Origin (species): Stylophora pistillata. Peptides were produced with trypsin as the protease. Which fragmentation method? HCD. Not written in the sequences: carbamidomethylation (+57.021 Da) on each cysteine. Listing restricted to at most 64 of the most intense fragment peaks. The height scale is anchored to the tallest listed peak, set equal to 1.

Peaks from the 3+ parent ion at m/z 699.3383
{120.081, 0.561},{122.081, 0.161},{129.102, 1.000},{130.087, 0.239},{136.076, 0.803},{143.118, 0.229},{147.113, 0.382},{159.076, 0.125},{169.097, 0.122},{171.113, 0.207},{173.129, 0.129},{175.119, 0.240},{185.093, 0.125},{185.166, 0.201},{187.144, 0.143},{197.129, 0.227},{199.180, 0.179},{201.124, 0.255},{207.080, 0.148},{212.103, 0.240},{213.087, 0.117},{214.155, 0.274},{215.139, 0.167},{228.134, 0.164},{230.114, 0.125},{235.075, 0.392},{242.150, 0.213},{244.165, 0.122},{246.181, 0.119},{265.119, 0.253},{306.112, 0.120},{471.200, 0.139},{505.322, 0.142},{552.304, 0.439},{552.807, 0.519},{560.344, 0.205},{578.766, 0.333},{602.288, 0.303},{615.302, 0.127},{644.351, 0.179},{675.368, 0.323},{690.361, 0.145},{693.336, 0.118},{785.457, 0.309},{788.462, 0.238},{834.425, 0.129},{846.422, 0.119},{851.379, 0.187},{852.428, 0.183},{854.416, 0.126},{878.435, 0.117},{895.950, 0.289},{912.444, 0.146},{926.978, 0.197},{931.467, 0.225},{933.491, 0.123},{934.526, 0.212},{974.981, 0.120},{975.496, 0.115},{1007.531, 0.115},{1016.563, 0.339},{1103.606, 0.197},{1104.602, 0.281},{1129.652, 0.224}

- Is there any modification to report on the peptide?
  The answer is yes: oxidation on M1.

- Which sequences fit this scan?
  * M[+15.9949]SASDEDSKIDLLDGASVVK	very strong, 99%

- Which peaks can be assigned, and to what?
  129.102 is y1-18, 130.087 is y1-17, 147.113 is y1, 173.129 is y3(2+), 207.080 is a2, 235.075 is b2, 246.181 is y2, 306.112 is b3, 560.344 is y6, 675.368 is y7, 693.336 is parent-18(3+), 788.462 is y8, 852.428 is y16(2+), 895.950 is y17(2+), 931.467 is y18(2+), 974.981 is y19(2+), 1016.563 is y10, 1129.652 is y11

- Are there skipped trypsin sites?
  It contains 1, located after K9.